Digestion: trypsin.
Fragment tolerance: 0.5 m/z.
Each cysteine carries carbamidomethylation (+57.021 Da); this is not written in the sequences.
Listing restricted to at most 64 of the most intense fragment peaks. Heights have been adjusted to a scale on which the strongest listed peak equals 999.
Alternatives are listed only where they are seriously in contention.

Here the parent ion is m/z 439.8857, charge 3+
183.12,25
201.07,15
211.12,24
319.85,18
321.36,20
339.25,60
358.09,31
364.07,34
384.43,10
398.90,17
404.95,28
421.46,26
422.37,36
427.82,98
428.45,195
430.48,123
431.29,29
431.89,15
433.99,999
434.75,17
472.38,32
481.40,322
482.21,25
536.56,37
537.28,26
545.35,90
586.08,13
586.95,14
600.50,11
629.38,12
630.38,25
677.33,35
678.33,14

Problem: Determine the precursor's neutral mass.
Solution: The neutral mass is 1316.635 Da, from (m/z − 1.00728) × 3.

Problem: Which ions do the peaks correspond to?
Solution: [(422.37, "y3"), (481.40, "y8^2+"), (321.36, "y8^3+"), (545.35, "y9^2+"), (211.12, "b2-18"), (339.25, "b3-18"), (433.99, "precursor-18^3+")]

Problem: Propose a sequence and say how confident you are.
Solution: EVQGHESEKFK
Certainty: secure
Also possible: none found

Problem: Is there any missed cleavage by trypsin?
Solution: The peptide has 1, after K9.

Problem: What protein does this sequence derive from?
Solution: Actin-modulator (A0A8W8LQ59), residues 129 to 139 (not unique: other genes encoding it, 1).